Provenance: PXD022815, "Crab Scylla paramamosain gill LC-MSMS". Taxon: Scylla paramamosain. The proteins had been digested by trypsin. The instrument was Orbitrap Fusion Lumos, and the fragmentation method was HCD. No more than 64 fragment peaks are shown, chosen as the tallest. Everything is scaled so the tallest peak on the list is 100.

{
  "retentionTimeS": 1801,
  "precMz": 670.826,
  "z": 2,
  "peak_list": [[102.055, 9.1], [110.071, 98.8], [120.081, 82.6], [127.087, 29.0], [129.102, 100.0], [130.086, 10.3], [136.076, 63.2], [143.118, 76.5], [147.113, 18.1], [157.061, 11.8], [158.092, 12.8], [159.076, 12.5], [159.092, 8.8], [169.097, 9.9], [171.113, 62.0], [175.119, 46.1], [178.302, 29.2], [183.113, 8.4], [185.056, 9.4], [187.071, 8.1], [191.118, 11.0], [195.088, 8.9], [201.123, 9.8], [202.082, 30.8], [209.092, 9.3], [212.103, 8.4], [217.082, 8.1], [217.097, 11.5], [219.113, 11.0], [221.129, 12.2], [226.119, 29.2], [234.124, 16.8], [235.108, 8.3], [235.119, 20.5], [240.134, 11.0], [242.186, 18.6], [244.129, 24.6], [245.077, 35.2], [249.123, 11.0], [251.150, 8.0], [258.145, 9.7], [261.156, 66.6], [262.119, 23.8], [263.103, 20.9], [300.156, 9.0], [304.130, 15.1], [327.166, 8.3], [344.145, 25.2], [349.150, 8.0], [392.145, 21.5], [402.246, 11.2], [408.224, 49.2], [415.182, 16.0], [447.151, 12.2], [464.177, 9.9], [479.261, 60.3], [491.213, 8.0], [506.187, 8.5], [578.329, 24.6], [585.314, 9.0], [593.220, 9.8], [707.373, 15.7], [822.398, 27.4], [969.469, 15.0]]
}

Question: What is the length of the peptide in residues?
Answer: 12 residues in total.

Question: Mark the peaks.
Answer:
m/z 147.113: y1 +K
m/z 261.156: y2 +N
m/z 408.224: y3 +F
m/z 479.261: y4 +A
m/z 578.329: y5 +V
m/z 707.373: y6 +E
m/z 822.398: y7 +D
m/z 969.469: y8 +F
m/z 171.113: b2 +VA
m/z 258.145: b3 +S
m/z 129.102: y1-18
m/z 130.086: y1-17
m/z 244.129: y2-17
m/z 240.134: b3-18
m/z 143.118: a2
m/z 300.156: EVA internal
m/z 344.145: DEV internal
m/z 349.150: SNF internal
m/z 392.145: FDE internal
m/z 415.182: DEVA internal
m/z 464.177: SNFD internal
m/z 491.213: FDEV internal
m/z 506.187: NFDE internal
m/z 102.055: imm. E
m/z 120.081: imm. F

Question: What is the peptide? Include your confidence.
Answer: VASNFDEVAFNK
Posterior probability: 99%

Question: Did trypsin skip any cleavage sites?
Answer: Missed sites: 0.